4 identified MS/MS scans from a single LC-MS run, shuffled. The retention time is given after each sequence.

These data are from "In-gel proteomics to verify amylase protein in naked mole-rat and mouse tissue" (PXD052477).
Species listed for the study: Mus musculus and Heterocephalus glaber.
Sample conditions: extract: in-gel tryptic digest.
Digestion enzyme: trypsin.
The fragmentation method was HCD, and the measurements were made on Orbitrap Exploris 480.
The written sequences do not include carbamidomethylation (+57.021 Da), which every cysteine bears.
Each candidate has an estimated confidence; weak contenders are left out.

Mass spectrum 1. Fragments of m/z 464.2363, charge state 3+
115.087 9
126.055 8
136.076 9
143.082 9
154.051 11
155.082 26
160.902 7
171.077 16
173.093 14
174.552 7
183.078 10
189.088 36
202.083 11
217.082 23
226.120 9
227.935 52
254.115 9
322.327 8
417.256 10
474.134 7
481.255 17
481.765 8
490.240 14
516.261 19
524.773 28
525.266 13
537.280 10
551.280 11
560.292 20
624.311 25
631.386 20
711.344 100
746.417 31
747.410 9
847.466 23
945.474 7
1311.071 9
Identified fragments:
417.256 → y3 +NRK
631.386 → y5 +TL
746.417 → y6 +N[Deamidated]
847.466 → y7 +T
481.255 → y8^2 +N
524.773 → y9^2 +S
560.292 → y10^2 +A
516.261 → y9-17^2
551.280 → y10-18^2
183.078 → b2-18
254.115 → b3-18
173.093 → a2
Candidate peptides:
- EAAASNTN[Deamidated]TLNRK | very strong
RT: 11.5 min

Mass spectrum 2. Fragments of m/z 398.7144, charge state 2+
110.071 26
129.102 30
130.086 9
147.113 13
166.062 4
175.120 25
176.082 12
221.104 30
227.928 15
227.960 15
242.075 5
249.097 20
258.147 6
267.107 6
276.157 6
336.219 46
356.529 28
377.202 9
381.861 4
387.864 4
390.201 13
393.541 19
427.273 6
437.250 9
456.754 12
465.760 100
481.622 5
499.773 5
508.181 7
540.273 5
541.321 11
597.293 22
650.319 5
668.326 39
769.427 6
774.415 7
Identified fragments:
147.113 → y1 +K
276.157 → y2 +E
377.202 → y3 +T
540.273 → y4 +Y
597.293 → y5 +G
668.326 → y6 +A
650.319 → b6
129.102 → y1-18
130.086 → y1-17
258.147 → y2-18
390.201 → prec-17^2
Candidate peptides:
- KAGYTEK | very strong
RT: 15.4 min

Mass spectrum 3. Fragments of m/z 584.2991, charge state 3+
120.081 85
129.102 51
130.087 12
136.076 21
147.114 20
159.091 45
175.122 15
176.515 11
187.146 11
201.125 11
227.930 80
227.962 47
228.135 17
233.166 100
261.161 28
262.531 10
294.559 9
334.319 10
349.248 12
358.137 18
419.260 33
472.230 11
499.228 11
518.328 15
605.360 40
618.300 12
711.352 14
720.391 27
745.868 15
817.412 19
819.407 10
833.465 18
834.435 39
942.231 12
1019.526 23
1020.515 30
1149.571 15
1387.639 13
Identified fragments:
147.114 → y1 +K
419.260 → y4 +SGK
518.328 → y5 +V
605.360 → y6 +S
720.391 → y7 +N[Deamidated]
834.435 → y8 +N
1020.515 → y9 +W
745.868 → y13^2
819.407 → y14^2 +F
261.161 → b2 +IF
129.102 → y1-18
130.087 → y1-17
817.412 → y8-17
233.166 → a2
228.135 → int. IN
358.137 → int. NNE
120.081 → imm(F)
159.091 → imm(W)
Candidate peptides:
- IFINNEWNN[Deamidated]SVSGKK | very strong
RT: 37.0 min

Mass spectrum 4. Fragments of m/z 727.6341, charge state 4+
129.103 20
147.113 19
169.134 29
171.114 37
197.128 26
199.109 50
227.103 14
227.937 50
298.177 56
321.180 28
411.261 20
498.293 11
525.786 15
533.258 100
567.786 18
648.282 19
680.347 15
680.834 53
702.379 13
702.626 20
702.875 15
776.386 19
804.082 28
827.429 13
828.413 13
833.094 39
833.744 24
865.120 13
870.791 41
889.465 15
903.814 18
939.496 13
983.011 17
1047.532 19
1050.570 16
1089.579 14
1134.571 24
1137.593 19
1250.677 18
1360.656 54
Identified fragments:
147.113 → y1 +K
321.180 → y3 +SS
533.258 → y5 +PD
648.282 → y6 +D
776.386 → y7 +K
889.465 → y8 +L
1047.532 → y10 +GT
1134.571 → y11 +S
567.786 → y11^2
1360.656 → y13 +PQ[Deamidated]
680.834 → y13^2
804.082 → y22^3
833.094 → y23^3 +S
870.791 → y24^3 +L
903.814 → y25^3 +V
199.109 → b2 +TP
298.177 → b3 +V
411.261 → b4 +L
498.293 → b5 +S
129.103 → y1-18
171.114 → a2
169.134 → int. PV-28
197.128 → int. PV
227.103 → int. PQ[Deamidated]
Candidate peptides:
- TPVLSPQRPLTTQQPQ[Deamidated]SGTLKDPDSSK | strong
RT: 32.9 min